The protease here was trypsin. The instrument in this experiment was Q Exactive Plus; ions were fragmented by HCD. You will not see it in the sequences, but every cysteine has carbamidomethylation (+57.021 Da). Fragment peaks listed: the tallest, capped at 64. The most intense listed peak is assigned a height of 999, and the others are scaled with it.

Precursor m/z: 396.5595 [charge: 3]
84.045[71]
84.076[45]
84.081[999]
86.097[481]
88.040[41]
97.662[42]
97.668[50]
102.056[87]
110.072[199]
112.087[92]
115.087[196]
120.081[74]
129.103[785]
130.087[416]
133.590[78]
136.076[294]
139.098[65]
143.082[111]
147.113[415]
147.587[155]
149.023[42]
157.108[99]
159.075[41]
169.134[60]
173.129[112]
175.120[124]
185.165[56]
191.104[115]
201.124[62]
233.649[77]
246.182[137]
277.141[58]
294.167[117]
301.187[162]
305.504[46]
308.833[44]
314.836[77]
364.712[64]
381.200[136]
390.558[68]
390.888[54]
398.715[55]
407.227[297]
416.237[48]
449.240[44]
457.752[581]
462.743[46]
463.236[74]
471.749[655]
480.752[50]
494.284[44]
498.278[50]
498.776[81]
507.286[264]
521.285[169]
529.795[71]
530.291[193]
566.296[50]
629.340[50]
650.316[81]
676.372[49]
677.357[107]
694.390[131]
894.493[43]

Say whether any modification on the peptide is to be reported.
No modifications to list.

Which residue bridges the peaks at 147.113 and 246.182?
The peaks are 99.069 apart, matching valine (V) with residue mass 99.068.

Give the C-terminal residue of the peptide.
Lysine (K).

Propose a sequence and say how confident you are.
RHSLYREVK
How sure: 99%

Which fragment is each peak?
84.081: Imm-K-NH3, 129.103: y1-H2O, 471.749: b7^2+, 86.097: Imm-L/I, 130.087: y1-NH3, 147.113: y1, 407.227: b6^2+, 136.076: Imm-Y, 507.286: y8-H2O^2+, 110.072: Imm-H, 521.285: b8^2+, 147.587: b2^2+, 246.182: y2, 381.200: b3, 694.390: y5, 294.167: b2, 191.104: b3^2+, 173.129: SL-CO internal, 677.357: y5-NH3, 112.087: Imm-R-NH3, 102.056: Imm-E, 463.236: b7-NH3^2+, 84.045: Imm-E-H2O, 390.558: p-H2O^3+, 201.124: SL internal, 277.141: b2-NH3, 398.715: b6-NH3^2+, 390.888: p-NH3^3+, 676.372: y5-H2O, 462.743: b7-H2O^2+, 494.284: b4

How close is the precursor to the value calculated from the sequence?
-0.4 ppm, based on a calculated m/z of 396.5596.

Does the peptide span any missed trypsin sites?
Cleavage did not occur after R1 and R6; the total is 2.

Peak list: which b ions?
b2, b3, b4, b6, b7 and b8.

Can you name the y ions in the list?
y1, y2 and y5.